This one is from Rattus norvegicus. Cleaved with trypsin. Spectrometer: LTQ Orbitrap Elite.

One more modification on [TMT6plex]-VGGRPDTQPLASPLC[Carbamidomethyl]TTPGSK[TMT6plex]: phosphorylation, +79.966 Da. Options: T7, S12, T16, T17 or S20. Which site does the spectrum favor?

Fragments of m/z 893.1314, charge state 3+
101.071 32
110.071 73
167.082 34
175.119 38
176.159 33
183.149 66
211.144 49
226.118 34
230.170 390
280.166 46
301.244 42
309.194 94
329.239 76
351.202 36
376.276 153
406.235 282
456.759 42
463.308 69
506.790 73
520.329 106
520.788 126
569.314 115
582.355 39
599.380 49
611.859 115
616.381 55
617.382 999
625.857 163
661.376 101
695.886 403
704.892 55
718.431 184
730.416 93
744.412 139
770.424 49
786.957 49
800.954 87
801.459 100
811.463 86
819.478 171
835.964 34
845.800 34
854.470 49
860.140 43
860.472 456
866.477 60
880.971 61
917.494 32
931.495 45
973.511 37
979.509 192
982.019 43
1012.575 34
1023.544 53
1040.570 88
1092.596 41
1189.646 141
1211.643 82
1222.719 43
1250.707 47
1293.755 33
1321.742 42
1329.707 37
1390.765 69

Localization to S12 is in line with y6 at 819.478, y7 at 979.509 and y9 at 1189.646; localization to T16 is not. Placement on S12 fits b8^2+ at 520.788, b9^2+ at 569.314 and b10^2+ at 625.857; placement on T7 does not. The modification must be on S12, not on T17, to fit y5 at 718.431, y6 at 819.478 and y7 at 979.509. The residue carrying it is S12: [TMT6plex]-VGGRPDTQPLAS[Phospho]PLC[Carbamidomethyl]TTPGSK[TMT6plex].

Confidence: confident
Annotated peaks:
y1	376.276
y2	463.308
y3	520.329
y4	617.382
y4^2+	309.194
y5	718.431
y6	819.478
y7	979.509
y8	1092.596
y9	1189.646
b1	329.239
b4	599.380
b6	811.463
b6^2+	406.235
b7^2+	456.759
b8	1040.570
b8^2+	520.788
b9^2+	569.314
b10	1250.707
b10^2+	625.857
b11	1321.742
b11^2+	661.376
y5-17^2+	351.202
y11-98	1329.707
y13-98^2+	770.424
b4-17	582.355
b8-17	1023.544
b12-98	1390.765
b12-98^2+	695.886
b13-98^2+	744.412
b14-98^2+	800.954
b15-98^2+	880.971
b16-98^2+	931.495
b17-98^2+	982.019
a1	301.244
a8	1012.575
a10	1222.719
a11	1293.755
p-98^3+	860.472
internal PL-28	183.149
internal PL	211.144
internal QP	226.118
imm(Q)	101.071
cleaved tag	230.170
b14-98^2+ isotope	801.459